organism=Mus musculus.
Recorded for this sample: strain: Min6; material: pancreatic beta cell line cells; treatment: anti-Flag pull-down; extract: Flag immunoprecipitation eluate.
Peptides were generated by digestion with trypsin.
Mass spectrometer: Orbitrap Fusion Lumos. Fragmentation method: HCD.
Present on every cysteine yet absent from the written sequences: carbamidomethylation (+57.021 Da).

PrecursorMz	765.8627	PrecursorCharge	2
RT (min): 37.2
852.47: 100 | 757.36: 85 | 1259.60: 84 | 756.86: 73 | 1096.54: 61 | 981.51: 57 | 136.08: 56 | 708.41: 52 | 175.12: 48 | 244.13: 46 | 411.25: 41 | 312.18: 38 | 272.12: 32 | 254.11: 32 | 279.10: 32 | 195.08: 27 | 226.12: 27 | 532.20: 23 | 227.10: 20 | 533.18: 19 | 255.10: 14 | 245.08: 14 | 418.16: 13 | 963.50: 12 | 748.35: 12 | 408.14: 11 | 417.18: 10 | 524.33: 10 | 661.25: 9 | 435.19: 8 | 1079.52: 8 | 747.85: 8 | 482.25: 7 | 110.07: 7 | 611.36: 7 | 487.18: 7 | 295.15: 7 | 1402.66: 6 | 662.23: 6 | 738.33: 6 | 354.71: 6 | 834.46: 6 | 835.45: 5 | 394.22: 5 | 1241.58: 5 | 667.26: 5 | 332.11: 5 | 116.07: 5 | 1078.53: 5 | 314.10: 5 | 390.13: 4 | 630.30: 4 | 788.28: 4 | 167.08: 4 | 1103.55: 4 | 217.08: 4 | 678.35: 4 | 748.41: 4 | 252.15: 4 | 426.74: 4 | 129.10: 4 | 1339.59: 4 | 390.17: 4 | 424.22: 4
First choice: QE(+14.02)YDESGPSIVHR
ID confidence: 90%
Next best: none close
Error: -0.1 ppm
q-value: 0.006
Measured neutral mass: 1529.711 Da
Order taken from the database: S6-G7
Peak assignments:
m/z 175.12: y1
m/z 312.18: y2
m/z 411.25: y3
m/z 524.33: y4
m/z 611.36: y5
m/z 708.41: y6
m/z 354.71: y6++
m/z 852.47: y8
m/z 426.74: y8++
m/z 981.51: y9
m/z 1096.54: y10
m/z 1259.60: y11
m/z 630.30: y11++
m/z 1402.66: y12
m/z 272.12: b2
m/z 435.19: b3
m/z 295.15: y2-NH3
m/z 394.22: y3-NH3
m/z 748.41: y7-NH3
m/z 834.46: y8-H2O
m/z 835.45: y8-NH3
m/z 963.50: y9-H2O
m/z 482.25: y9-H2O++
m/z 1078.53: y10-H2O
m/z 1079.52: y10-NH3
m/z 1241.58: y11-H2O
m/z 254.11: b2-H2O
m/z 255.10: b2-NH3
m/z 417.18: b3-H2O
m/z 418.16: b3-NH3
m/z 532.20: b4-H2O
m/z 533.18: b4-NH3
m/z 661.25: b5-H2O
m/z 662.23: b5-NH3
m/z 1339.59: b12-NH3
m/z 244.13: a2
m/z 756.86: parent-H2O++
m/z 757.36: parent-NH3++
m/z 217.08: int ES
m/z 245.08: int DE
m/z 279.10: int YD
m/z 314.10: int DES-H2O
m/z 332.11: int DES
m/z 390.13: int YDE-H2O
m/z 408.14: int YDE
m/z 110.07: Imm-H
m/z 136.08: Imm-Y